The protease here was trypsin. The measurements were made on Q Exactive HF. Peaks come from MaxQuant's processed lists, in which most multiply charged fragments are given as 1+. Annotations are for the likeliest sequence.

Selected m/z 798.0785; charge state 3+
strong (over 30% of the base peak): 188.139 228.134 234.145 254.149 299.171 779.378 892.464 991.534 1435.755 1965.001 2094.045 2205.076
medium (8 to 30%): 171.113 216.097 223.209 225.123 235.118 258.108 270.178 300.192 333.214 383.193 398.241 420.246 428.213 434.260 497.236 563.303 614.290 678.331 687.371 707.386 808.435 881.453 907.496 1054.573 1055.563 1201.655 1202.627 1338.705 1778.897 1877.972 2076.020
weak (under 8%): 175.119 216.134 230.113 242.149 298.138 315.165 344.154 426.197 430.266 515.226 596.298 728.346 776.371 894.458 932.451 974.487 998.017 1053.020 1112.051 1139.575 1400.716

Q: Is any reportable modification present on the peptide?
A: Yes. Modification list: carbamidomethylation on the N-terminus.

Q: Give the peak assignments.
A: 234.15 -> y2 +SK, 333.21 -> y3 +V, 420.25 -> y4 +S, 707.39 -> y7 +SSI, 808.44 -> y8 +T, 907.50 -> y9 +V, 1054.57 -> y10 +F, 1201.66 -> y11 +F, 1338.71 -> y12 +H, 1435.76 -> y13 +P, 1778.90 -> y16 +QTN, 1877.97 -> y17 +V, 1965.00 -> y18 +S, 2094.05 -> y19 +E, 171.11 -> b1 +[Carbamidomethyl]-L, 299.17 -> b2 +Q, 428.21 -> b3 +E, 596.30 -> b10++, 216.13 -> y2-H2O, 881.45 -> y16-NH3++, 974.49 -> y18-NH3++, 2076.02 -> y19-H2O, 2205.08 -> y20-NH3, 497.24 -> b4-H2O, 216.10 -> internal TN, 228.13 -> internal VQ, 230.11 -> internal QT, 235.12 -> internal PH, 258.11 -> internal QE, 300.19 -> internal ISV, 315.17 -> internal SVQ, 344.15 -> internal QTN

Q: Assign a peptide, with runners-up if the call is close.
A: [Carbamidomethyl]-LQESVQTNPHFFVTSSISVSK (90%)

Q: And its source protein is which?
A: Acetyltransferase component of pyruvate dehydrogenase complex (BJF96_g5500, A0A366Q4P0), residues 243 to 263.

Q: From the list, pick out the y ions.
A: y2, y3, y4, y7, y8, y9, y10, y11, y12, y13, y16, y17, y18 and y19.

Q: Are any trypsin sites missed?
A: Missed cleavages: none.